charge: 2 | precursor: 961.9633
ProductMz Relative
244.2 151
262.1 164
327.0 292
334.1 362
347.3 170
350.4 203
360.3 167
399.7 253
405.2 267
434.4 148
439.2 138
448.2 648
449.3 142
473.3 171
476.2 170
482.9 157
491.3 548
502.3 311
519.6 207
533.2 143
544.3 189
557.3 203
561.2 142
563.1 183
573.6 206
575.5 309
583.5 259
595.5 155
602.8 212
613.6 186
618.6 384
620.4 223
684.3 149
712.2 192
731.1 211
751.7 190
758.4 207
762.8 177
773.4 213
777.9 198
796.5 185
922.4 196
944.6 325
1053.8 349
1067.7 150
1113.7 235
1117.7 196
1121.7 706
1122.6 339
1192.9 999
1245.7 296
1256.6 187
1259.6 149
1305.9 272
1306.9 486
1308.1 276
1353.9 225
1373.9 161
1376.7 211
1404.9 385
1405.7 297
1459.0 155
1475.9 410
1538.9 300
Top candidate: GGADFAVLASANSTENKDR (prob. 90%)
Modified residues: none | Precursor error: -0.5 ppm | Explained intensity: 35% | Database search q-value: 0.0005 | Species: Deinococcus radiodurans | Measured neutral mass: 1921.912 Da | Residues the ladder does not order: G1-F5, S10-R19
Labelled peaks:
  448.2 b5
  449.3 b5 iso1
  491.3 a6
  519.6 b6
  618.6 b7
  1121.7 y10
  1122.6 y10 iso1
  1192.9 y11
  1245.7 b14-NH3
  1305.9 y12
  1373.9 b15-H2O
  1404.9 y13
  1405.7 y13 iso1
  1475.9 y14

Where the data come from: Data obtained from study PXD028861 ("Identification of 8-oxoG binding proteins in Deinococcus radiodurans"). The sample was obtained from Deinococcus radiodurans R1 = ATCC 13939 = DSM 20539. For digestion, trypsin was used. Fragmented by HCD. Fragment masses are of low resolution, good to about 0.5 m/z.